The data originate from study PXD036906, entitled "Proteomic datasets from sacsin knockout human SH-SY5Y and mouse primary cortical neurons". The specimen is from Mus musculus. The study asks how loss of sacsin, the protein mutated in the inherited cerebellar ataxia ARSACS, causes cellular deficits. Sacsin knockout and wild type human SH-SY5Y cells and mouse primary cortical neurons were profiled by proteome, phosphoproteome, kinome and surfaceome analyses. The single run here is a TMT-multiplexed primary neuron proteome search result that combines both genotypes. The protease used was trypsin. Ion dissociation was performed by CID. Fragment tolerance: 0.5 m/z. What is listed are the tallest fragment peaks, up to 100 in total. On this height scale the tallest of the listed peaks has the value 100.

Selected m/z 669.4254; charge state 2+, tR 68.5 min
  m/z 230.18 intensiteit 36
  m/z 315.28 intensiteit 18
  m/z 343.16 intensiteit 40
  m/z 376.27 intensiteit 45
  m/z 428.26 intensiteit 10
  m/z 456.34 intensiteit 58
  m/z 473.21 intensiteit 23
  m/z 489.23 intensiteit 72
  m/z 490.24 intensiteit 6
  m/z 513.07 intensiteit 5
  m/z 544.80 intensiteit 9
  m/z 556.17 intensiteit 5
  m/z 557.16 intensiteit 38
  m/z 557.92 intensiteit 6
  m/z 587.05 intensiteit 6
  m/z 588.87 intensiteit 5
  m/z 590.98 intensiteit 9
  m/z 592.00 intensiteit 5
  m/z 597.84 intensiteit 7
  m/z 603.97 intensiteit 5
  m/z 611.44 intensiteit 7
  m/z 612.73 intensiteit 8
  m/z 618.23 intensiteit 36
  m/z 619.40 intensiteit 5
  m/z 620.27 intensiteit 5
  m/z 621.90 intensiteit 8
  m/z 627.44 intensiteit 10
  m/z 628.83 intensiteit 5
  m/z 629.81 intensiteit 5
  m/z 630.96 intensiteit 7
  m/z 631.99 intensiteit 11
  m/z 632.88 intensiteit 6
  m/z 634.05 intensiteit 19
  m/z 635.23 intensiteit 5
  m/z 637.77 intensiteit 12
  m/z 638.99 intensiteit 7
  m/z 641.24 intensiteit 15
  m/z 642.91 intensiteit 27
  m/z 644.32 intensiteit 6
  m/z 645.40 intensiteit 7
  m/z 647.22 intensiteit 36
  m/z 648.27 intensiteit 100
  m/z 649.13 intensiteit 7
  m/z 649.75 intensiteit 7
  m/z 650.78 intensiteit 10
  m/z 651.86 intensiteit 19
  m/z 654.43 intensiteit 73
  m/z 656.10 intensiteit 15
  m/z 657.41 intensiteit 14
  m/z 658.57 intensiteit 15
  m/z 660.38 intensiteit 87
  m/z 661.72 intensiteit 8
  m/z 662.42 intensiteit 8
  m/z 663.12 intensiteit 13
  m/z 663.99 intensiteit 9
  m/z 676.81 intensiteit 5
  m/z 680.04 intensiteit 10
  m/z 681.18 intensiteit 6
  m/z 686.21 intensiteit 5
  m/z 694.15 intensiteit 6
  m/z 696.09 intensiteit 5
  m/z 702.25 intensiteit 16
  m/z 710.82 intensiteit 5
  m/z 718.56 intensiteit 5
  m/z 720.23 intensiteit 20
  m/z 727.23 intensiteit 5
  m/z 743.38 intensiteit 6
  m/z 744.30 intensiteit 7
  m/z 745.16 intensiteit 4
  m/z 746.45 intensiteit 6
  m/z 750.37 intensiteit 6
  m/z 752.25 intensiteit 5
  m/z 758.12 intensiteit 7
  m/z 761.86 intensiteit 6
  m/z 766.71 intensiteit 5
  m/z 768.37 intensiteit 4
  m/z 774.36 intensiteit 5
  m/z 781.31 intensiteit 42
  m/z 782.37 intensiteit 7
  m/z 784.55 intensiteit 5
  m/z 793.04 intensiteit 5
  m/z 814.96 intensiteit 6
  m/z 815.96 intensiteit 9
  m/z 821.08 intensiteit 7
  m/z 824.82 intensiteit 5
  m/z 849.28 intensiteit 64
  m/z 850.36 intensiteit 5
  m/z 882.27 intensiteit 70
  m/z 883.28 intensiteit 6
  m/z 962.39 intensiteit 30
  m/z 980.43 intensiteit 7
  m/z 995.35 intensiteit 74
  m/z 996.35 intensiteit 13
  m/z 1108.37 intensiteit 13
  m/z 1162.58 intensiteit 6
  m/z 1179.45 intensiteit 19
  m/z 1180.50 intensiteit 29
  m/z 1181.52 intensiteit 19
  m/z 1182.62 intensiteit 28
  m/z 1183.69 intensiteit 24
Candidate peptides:
1. [TMT6plex]-LLTYELK[TMT6plex] | 99%
PTMs: a TMT 6/10/11-plex tag on the N-terminus and a TMT 6/10/11-plex tag on K7; Theoretical neutral mass: 1336.8372 Da; Precursor error: -0.7 ppm; Bond coverage: 6 of 6; Neutral mass: 1336.836 Da
Fragment ions: 376.27 is y1, 489.23 is y2, 618.23 is y3, 781.31 is y4, 882.27 is y5, 995.35 is y6, 343.16 is b1, 456.34 is b2, 557.16 is b3, 720.23 is b4, 849.28 is b5, 962.39 is b6, 702.25 is b4-H2O, 315.28 is a1, 428.26 is a2, 660.38 is precursor-H2O++, 490.24 is y2 M+1, 619.40 is y3 M+1, 782.37 is y4 M+1, 850.36 is b5 M+1, 883.28 is y5 M+1, 996.35 is y6 M+1